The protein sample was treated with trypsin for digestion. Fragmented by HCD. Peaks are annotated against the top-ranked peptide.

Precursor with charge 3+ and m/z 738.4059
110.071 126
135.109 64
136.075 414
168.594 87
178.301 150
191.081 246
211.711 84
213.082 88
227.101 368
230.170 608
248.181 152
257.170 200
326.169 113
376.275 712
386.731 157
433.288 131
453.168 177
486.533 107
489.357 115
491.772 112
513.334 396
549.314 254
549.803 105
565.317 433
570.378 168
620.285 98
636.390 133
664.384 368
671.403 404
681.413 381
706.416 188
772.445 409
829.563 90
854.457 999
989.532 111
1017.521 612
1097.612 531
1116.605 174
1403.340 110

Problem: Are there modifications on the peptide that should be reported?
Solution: Yes, the peptide bears a TMT 6/10/11-plex tag on the N-terminus, oxidation to kynurenine on W5 and a TMT 6/10/11-plex tag on K15.

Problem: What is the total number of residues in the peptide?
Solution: Its length is 15 residues.

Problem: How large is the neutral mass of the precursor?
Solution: Take the m/z, subtract 1.00728, multiply what remains by 3, and you get 2212.196 Da.

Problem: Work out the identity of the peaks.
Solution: {"376.275": "y1 +K[TMT6plex]", "513.334": "y2 +H", "257.170": "y2²⁺", "671.403": "y4 +GT", "772.445": "y5 +T", "386.731": "y5²⁺", "1097.612": "y8 +PEV", "549.314": "y8²⁺", "565.317": "b3 +[TMT6plex]-TFS", "664.384": "b4 +V", "854.457": "b5 +W[Trp->Kynurenin]", "1017.521": "b6 +Y", "491.772": "y7-H2O²⁺", "636.390": "a4", "989.532": "a6", "227.101": "PE internal", "326.169": "VPE internal", "110.071": "immonium H", "136.075": "immonium Y", "230.170": "cleaved tag"}

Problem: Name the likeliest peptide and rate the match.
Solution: [TMT6plex]-TFSVW[Trp->Kynurenin]YVPEVTGTHK[TMT6plex] (probable, 90%)

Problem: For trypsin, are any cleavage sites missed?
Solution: No.

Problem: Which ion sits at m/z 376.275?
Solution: Peak at m/z 376.275, assigned y1: the last residue (K), charge 1+.

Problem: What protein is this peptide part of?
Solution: Filamin-A (FLNA, P21333, Homo sapiens), residues 341 to 355 (other genes whose proteins hold it: 1).

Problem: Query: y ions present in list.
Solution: y1, y2, y4, y5 and y8.